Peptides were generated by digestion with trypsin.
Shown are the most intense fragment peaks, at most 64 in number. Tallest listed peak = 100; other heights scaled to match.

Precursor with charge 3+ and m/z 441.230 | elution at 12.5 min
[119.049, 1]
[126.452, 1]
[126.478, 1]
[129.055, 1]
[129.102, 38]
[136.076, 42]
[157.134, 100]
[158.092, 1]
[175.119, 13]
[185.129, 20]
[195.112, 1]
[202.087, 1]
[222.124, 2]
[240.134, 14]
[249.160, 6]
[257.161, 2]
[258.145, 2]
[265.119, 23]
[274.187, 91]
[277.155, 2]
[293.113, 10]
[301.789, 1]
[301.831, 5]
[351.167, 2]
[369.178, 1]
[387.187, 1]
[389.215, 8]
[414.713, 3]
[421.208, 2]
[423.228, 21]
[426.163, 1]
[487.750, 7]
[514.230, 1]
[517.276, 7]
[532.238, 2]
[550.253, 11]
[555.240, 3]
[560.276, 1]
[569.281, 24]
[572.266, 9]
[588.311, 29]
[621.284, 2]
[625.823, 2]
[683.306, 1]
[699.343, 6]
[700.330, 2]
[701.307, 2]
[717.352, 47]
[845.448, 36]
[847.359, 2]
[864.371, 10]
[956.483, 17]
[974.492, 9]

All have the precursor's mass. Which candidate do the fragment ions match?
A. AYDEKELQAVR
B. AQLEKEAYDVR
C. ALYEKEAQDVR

Best fit: C
Matches among the b and y ions: 3 for A, 5 for B and 14 for C.

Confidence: 0.99
Fragment matches: a2 = 157.134, y2 = 274.187, y6 = 717.352, Imm-Y = 136.076, y7 = 845.448, y5 = 588.311, y9(2+) = 569.281, YE-28 internal = 265.119, y7(2+) = 423.228, b2 = 185.129, y8-18 = 956.483, EK-18 internal = 240.134, y1 = 175.119, YEKE internal = 550.253, YE internal = 293.113, y8 = 974.492, y3 = 389.215, y8(2+) = 487.750, y4 = 517.276, y6-18 = 699.343, LY-28 internal = 249.160, y7-17(2+) = 414.713, EK internal = 258.145, y10(2+) = 625.823, y2-17 = 257.161, YEK internal = 421.208, LY internal = 277.155, y6-17 = 700.330, y1-17 = 158.092, EKE-18 internal = 369.178, y9-18(2+) = 560.276, y3(2+) = 195.112, EKE internal = 387.187